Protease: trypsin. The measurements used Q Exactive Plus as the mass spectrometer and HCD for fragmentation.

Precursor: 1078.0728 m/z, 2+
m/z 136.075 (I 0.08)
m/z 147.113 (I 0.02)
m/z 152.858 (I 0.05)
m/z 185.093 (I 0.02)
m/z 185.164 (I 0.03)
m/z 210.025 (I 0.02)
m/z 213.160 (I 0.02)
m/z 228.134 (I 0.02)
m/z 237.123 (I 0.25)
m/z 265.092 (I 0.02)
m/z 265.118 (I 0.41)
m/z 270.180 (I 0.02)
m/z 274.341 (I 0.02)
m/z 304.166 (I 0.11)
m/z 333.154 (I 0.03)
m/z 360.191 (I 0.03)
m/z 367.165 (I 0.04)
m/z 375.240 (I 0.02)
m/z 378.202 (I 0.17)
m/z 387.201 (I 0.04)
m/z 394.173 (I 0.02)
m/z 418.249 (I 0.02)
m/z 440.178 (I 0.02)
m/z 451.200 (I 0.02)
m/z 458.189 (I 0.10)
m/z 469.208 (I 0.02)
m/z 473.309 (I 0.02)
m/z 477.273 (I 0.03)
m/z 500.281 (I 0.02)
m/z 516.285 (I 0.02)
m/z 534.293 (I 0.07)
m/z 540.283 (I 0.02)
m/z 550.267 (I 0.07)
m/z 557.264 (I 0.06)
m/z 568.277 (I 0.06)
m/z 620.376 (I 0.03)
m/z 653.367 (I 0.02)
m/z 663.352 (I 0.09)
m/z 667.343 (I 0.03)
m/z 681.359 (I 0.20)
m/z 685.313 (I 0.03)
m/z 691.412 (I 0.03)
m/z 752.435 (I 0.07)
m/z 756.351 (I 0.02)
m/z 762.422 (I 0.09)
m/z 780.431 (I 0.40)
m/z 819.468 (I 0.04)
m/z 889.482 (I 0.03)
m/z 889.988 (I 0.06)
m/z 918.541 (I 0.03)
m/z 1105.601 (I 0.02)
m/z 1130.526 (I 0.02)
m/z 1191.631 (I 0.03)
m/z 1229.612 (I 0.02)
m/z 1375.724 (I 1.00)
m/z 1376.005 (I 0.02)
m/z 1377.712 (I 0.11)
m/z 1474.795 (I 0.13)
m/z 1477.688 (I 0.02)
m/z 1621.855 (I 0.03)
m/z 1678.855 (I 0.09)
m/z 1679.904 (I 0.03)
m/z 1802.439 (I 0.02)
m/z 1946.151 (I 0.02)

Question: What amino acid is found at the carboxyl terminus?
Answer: K (lysine).

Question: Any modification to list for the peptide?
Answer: No, none.

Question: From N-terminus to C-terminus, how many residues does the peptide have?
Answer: The peptide has 20 residues.

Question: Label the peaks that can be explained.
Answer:
| m/z | ion |
|---|---|
| 147.113 | y1 +K |
| 473.309 | y4 +NLV |
| 620.376 | y5 +F |
| 691.412 | y6 +A |
| 819.468 | y7 +Q |
| 918.541 | y8 +V |
| 1191.631 | y11 +SAD |
| 1375.724 | y13 +PS |
| 1474.795 | y14 +V |
| 1621.855 | y15 +F |
| 889.482 | y17++ +VG |
| 265.118 | b2 +TY |
| 378.202 | b3 +I |
| 477.273 | b4 +V |
| 534.293 | b5 +G |
| 681.359 | b6 +F |
| 780.431 | b7 +V |
| 360.191 | b3-H2O |
| 516.285 | b5-H2O |
| 663.352 | b6-H2O |
| 762.422 | b7-H2O |
| 237.123 | a2 |
| 653.367 | a6 |
| 752.435 | a7 |
| 185.093 | int. PS |
| 185.164 | int. IV-CO |
| 213.160 | int. IV |
| 228.134 | int. VQ |
| 270.180 | int. IVG |
| 304.166 | int. VGF |
| 333.154 | int. AFN |
| 458.189 | int. PSSAD |
| 136.075 | imm(Y) |
| 889.988 | y17++ isotope |

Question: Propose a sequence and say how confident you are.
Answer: TYIVGFVPSSADVQAFNLVK (0.99)